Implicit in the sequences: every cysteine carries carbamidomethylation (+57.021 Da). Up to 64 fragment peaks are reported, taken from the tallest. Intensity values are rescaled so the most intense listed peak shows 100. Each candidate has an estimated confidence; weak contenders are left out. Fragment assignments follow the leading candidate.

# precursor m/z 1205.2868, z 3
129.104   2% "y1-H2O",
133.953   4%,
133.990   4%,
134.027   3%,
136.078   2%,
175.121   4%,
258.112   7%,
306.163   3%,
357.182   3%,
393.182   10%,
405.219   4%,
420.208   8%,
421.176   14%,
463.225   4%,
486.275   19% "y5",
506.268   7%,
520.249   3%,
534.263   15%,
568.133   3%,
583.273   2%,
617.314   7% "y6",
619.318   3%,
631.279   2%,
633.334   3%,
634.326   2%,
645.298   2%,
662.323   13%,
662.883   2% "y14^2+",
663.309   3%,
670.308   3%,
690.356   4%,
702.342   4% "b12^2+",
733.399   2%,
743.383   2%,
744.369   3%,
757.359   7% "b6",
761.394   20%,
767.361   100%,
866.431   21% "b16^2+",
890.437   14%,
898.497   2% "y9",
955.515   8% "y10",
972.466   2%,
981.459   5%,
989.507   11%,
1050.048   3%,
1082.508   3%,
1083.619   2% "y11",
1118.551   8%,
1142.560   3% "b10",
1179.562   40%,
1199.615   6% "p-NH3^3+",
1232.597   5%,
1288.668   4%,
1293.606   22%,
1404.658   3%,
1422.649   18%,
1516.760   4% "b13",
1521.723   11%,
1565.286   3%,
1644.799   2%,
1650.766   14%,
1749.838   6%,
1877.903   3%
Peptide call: RNEELDQSGINFIGTGVSGGEEGALKGPAIMPGGQK (high, 90%)
Monoisotopic mass: 3612.7842 Da; Intensity explained: 17%; Residues the ladder does not order: R1-D6, Q7-I10, N11-F12, G14-G16, V17-E22, G23-L25, P28-I30, P32-K36

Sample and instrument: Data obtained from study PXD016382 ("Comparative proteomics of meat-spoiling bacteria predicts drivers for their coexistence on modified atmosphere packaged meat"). Experimental condition: material: bacterial cells; medium: meat simulation medium; time: exponential growth phase. Proteolysis: trypsin. Data were collected with HCD fragmentation on Q Exactive HF-X.